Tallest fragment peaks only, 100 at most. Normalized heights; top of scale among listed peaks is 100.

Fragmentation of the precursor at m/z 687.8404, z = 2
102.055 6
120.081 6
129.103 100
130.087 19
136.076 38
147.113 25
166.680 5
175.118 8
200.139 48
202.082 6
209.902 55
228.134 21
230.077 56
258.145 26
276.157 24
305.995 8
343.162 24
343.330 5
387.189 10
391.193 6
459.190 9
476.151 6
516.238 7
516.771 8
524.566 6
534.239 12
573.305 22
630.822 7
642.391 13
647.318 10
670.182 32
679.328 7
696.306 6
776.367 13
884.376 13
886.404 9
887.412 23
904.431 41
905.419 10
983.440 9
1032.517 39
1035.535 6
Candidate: NDLKQEIEEEK (prob. 0.99)
Modifications: none
Chemical formula: C57H95N15O24
From protein: tRNA modification GTPase MnmE (mnmE, Q181S7)
Position in protein: 337-347
Measured neutral mass: 1373.666 Da
Order taken from the database: none
Assigned peaks: [(129.10, "y1-H2O"), (230.08, "b2"), (904.43, "y7"), (1032.52, "y8"), (258.15, "y2-H2O"), (147.11, "y1"), (276.16, "y2"), (343.16, "b3"), (887.41, "y7-NH3"), (573.31, "y9^2+"), (130.09, "y1-NH3"), (776.37, "y6"), (534.24, "y4"), (387.19, "y3-H2O"), (647.32, "y5"), (886.40, "y7-H2O"), (516.77, "y8^2+"), (516.24, "y4-H2O"), (679.33, "precursor-NH3^2+"), (630.82, "y10^2+"), (102.06, "imm E"), (202.08, "a2")]

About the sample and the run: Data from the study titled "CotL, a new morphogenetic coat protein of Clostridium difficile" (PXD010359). The sample derives from Clostridioides difficile 630. Enzyme used for proteolysis: trypsin. Setup: Q Exactive HF, HCD.